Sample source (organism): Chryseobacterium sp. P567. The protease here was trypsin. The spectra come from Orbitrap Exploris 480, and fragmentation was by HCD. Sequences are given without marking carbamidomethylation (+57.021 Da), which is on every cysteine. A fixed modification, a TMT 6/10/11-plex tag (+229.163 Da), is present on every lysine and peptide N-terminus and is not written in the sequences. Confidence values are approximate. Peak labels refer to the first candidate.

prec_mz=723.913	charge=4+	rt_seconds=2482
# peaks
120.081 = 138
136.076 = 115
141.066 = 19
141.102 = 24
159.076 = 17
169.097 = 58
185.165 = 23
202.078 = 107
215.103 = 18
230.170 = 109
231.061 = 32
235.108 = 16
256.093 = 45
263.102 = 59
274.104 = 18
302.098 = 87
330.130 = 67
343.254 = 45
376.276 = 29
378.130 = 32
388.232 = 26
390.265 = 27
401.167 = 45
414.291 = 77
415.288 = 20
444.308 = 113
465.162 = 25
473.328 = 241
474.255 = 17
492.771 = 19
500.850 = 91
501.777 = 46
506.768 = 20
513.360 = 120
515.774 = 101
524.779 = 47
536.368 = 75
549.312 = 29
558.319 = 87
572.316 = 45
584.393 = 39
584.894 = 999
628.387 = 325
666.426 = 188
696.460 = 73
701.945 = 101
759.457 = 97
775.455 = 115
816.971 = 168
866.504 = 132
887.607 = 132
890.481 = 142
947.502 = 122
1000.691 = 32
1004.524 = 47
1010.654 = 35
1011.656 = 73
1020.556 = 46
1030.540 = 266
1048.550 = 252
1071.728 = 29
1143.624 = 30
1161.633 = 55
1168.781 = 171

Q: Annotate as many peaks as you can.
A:
120.081 → imm. F
136.076 → imm. Y
141.066 → GT-H2O internal
141.102 → PA-CO internal
159.076 → GT internal
169.097 → PA internal
215.103 → VD internal
230.170 → tag ion
231.061 → DD internal
235.108 → AY internal
256.093 → DGT-H2O internal
263.102 → DF internal
274.104 → DGT internal
302.098 → DDA internal
330.130 → VDD internal
343.254 → b1+
376.276 → y1+
378.130 → DFD internal
390.265 → y7+++
401.167 → VDDA internal
414.291 → b2+
415.288 → GK internal
444.308 → y4++
465.162 → DDAY internal
473.328 → y2+
500.850 → y5++
513.360 → b3+
536.368 → y6++
584.894 → y7++
628.387 → b4+
666.426 → y8++
696.460 → PAIGK internal
701.945 → y9++
759.457 → y10++
775.455 → b5+
816.971 → y11++
866.504 → y12++
887.607 → y4+
890.481 → b6+
947.502 → b7+
1000.691 → y5+
1020.556 → a8+
1030.540 → b8-H2O+
1048.550 → b8+
1071.728 → y6+
1143.624 → b9-H2O+
1161.633 → b9+
1168.781 → y7+

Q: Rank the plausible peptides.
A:
- IAVDFDGTIVDDAYPAIGKPK (almost certain, 99%)

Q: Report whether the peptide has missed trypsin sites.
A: None present.

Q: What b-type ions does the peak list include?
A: b1, b2, b3, b4, b5, b6, b7, b8 and b9.

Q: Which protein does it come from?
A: Uncharacterized protein (EG352_01825, A0A1Z3VZJ0, Chryseobacterium indologenes), residues 7 to 27; it is shared, with other genes numbering 1.